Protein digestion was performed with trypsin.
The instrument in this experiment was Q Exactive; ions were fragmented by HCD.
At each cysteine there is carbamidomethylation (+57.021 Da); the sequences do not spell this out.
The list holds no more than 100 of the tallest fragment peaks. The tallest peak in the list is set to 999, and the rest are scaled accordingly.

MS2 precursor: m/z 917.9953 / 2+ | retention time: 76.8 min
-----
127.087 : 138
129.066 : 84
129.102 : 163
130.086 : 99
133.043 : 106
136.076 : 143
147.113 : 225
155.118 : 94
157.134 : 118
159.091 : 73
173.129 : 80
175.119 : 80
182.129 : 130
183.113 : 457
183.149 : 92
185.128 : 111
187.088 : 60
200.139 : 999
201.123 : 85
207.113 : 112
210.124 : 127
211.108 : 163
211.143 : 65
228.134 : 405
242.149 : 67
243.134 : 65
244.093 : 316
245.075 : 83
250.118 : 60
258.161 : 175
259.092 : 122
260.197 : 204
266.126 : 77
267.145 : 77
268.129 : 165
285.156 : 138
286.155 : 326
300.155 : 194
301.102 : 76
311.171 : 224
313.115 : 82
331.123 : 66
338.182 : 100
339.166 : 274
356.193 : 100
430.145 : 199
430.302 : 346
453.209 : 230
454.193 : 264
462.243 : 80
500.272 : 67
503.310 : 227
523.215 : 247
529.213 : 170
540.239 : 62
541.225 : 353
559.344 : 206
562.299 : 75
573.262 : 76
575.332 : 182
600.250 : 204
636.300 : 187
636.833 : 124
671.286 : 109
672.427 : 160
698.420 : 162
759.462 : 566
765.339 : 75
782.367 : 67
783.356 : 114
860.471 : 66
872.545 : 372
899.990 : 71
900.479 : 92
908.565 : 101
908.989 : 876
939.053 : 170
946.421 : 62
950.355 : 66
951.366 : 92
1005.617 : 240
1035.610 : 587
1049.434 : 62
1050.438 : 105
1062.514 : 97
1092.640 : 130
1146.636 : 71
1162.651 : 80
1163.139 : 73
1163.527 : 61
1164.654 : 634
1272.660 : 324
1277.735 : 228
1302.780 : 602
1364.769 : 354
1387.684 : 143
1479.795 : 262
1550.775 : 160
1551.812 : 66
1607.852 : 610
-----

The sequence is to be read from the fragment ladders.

Precursor: m/z 917.9953; charge: 2+; neutral mass: 1833.976 Da.

y ions, from the C-terminus, starting at water plus a proton (19.018):
y1 147.113: +128.095 = K
y2 260.197: +113.084 = L/I
y4 430.302: +170.105 = possibly A + V, or G + L/I
y5 559.344: +129.042 = E
y6 672.427: +113.083 = L/I
y7 759.462: +87.035 = S
y8 872.545: +113.083 = L/I
y9 1035.610: +163.065 = Y
y10 1164.654: +129.044 = E
y11 1277.735: +113.081 = L/I
y12 1364.769: +87.034 = S
y13 1479.795: +115.026 = D
y 1607.852: +128.057 = possibly Q, or A + G
Step from the final y ion to the whole peptide (MH+): 227.13 = possibly A + R, or L/I + N, or Q + V

Reading the b ions from the N-terminus, with a proton (1.007) as the start:
b2 228.134: +227.127 = possibly A + R, or L/I + N, or Q + V
b3 285.156: +57.022 = G
b4 356.193: +71.037 = A

From these steps alone: [gap 227.127]GADSLEYLSLE[gap 170.105]LK. Mass does not tell L from I, so L stands for either.

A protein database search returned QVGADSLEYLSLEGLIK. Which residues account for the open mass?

227.127 = QV (calculated 227.127)
170.105 = GL (calculated 170.106)
Whole peptide: calculated 1833.972 Da, measured 1833.976.

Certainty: firm, 99%
Marked peaks: 129.066 is int. GA | 129.102 is y1-H2O | 130.086 is y1-NH3 | 136.076 is immonium Y | 147.113 is y1 | 173.129 is int. SL-CO | 183.113 is int. SL-H2O | 200.139 is a2 | 201.123 is int. SL | 210.124 is b2-H2O | 211.108 is b2-NH3 | 228.134 is b2 | 243.134 is int. LE | 244.093 is int. GAD | 260.197 is y2 | 267.145 is b3-H2O | 268.129 is b3-NH3 | 285.156 is b3 | 300.155 is int. LEG | 331.123 is int. GADS | 338.182 is b4-H2O | 339.166 is b4-NH3 | 356.193 is b4 | 430.302 is y4 | 453.209 is b5-H2O | 454.193 is b5-NH3 | 540.239 is b6-H2O | 541.225 is b6-NH3 | 559.344 is y5 | 672.427 is y6 | 759.462 is y7 | 782.367 is b8-H2O | 783.356 is b8-NH3 | 872.545 is y8 | 908.989 is prec-H2O 2+ | 946.421 is b9-NH3 | 1035.610 is y9 | 1146.636 is y10-H2O | 1164.654 is y10 | 1277.735 is y11 | 1364.769 is y12 | 1387.684 is b13-H2O | 1479.795 is y13 | 1607.852 is y15